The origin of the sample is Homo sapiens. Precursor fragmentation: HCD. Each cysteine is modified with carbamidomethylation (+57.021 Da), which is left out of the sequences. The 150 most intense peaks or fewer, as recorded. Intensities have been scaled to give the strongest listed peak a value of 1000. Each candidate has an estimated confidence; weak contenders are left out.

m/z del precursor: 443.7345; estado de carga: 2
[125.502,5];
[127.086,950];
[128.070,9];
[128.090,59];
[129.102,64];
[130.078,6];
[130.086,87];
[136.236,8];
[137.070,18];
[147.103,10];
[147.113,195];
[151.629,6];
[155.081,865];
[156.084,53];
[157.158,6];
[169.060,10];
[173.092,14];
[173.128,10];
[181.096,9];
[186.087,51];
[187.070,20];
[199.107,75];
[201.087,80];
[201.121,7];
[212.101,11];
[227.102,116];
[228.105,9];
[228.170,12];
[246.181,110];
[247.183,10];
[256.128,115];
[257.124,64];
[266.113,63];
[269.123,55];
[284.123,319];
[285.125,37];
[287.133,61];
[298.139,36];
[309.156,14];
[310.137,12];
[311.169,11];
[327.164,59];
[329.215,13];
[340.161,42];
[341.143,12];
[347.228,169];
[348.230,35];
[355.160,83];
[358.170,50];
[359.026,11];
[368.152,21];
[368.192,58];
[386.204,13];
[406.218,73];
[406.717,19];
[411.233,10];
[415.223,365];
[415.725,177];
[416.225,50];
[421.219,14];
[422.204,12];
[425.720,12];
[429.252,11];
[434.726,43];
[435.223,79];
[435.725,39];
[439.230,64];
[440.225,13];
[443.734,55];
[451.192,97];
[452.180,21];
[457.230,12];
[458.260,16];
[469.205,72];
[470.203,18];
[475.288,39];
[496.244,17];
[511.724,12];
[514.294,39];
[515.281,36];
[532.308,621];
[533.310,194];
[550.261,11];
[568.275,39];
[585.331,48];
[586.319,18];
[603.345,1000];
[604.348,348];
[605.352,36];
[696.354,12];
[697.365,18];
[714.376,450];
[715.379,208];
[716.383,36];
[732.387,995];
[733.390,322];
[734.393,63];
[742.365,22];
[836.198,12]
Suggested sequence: GPEAGQTVK, 99%
Modified residues: none
Monoisotopic mass: 885.4556 Da
From protein: Bis(5'-adenosyl)-triphosphatase (FHIT, P49789)
Species: Homo sapiens
Peak assignments:
603.345 y6+
732.387 y7+
127.086 a2+
155.081 b2+
532.308 y5+
714.376 y7-H2O+
415.223 y8++
604.348 y6+ 13C
733.390 y7+ 13C
284.123 b3+
715.379 y7-H2O+ 13C
147.113 y1+
533.310 y5+ 13C
415.725 y8++ 13C
347.228 y3+
227.102 internal PE
256.128 a3+
246.181 y2+
130.086 y1-NH3+
355.160 b4+
201.087 internal EA
435.223 p-NH3++
199.107 internal PE-CO
406.218 y8-H2O++
257.124 internal AGQ
129.102 y1-H2O+
734.393 y7+ 13C2
266.113 b3-H2O+
287.133 internal GQT
327.164 a4+
128.090 a2+ 13C
269.123 internal GQT-H2O
443.734 p++
156.084 b2+ 13C
186.087 internal GQ
358.170 internal AGQT
416.225 y8++ 13C2
585.331 y6-H2O+
434.726 p-H2O++
475.288 y4+
435.725 p-NH3++ 13C
514.294 y5-H2O+
285.125 b3+ 13C
515.281 y5-NH3+
298.139 internal PEA
716.383 y7-H2O+ 13C2
605.352 y6+ 13C2
348.230 y3+ 13C
406.717 y8-H2O++ 13C
586.319 y6-NH3+
137.070 b2-H2O+
458.260 y4-NH3+
173.092 internal EA-CO
386.204 internal GQTV
329.215 y3-H2O+
228.170 y2-H2O+
173.128 internal TV-CO
247.183 y2+ 13C
228.105 internal PE 13C
201.121 internal TV